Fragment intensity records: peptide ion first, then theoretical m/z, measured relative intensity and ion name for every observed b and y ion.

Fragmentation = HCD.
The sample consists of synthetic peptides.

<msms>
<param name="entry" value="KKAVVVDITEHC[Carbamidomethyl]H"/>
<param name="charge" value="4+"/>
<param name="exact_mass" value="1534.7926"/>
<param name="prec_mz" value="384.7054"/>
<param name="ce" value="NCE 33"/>
<MZ>911.368 796.341 740.466 683.257 582.209 526.371 505.722 456.187 453.166 427.303 398.674 370.737 342.132 328.234 316.107 291.608 263.689 257.197 227.087 214.155 156.077 143.106 129.102</MZ>
<height>0.22 0.15 0.03 0.99 0.29 0.36 0.20 0.56 0.71 0.40 0.43 0.04 0.68 0.08 1.00 0.03 0.05 0.24 0.14 0.04 0.78 0.01 0.45</height>
<assignment>"y7" "y6" "b7" "y5" "y4" "b5" "y8(2+)" "y7(2+)" "y3" "b4" "y6(2+)" "b7(2+)" "y5(2+)" "b3" "y2" "y4(2+)" "b5(2+)" "b2" "y3(2+)" "b4(2+)" "y1" "b4(3+)" "b2(2+)"</assignment>
</msms>

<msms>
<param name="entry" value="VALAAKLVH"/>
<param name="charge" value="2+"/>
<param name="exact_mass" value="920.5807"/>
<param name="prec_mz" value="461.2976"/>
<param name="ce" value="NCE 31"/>
<MZ>822.520 766.519 751.482 667.450 638.398 567.361 496.324 411.763 376.245 368.229 355.234 319.703 284.197 255.145 171.113 156.077</MZ>
<height>0.08 0.06 0.24 0.07 0.34 0.20 0.07 0.33 0.48 0.05 0.04 0.09 0.14 0.07 0.41 1.00</height>
<assignment>"y8" "b8" "y7" "b7" "y6" "y5" "y4" "y8(2+)" "y7(2+)" "y3" "b4" "y6(2+)" "b3" "y2" "b2" "y1"</assignment>
</msms>

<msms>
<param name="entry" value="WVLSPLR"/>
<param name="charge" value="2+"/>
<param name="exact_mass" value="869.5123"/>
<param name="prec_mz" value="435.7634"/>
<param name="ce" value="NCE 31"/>
<MZ>684.440 585.372 472.288 399.239 385.256 288.203 286.155 175.119</MZ>
<height>0.31 1.00 0.25 0.01 0.09 0.02 0.12 0.56</height>
<assignment>"y6" "y5" "y4" "b3" "y3" "y2" "b2" "y1"</assignment>
</msms>

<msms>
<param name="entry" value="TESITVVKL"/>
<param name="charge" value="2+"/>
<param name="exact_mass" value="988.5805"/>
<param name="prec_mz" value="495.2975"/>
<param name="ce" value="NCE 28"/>
<MZ>888.540 759.497 730.398 672.465 631.330 559.381 532.261 458.334 431.214 429.750 359.265 318.130 260.197 231.098 132.102</MZ>
<height>0.07 1.00 0.02 0.12 0.03 0.37 0.02 0.09 0.02 0.01 0.18 0.18 0.35 0.74 0.06</height>
<assignment>"y8" "y7" "b7" "y6" "b6" "y5" "b5" "y4" "b4" "b8(2+)" "y3" "b3" "y2" "b2" "y1"</assignment>
</msms>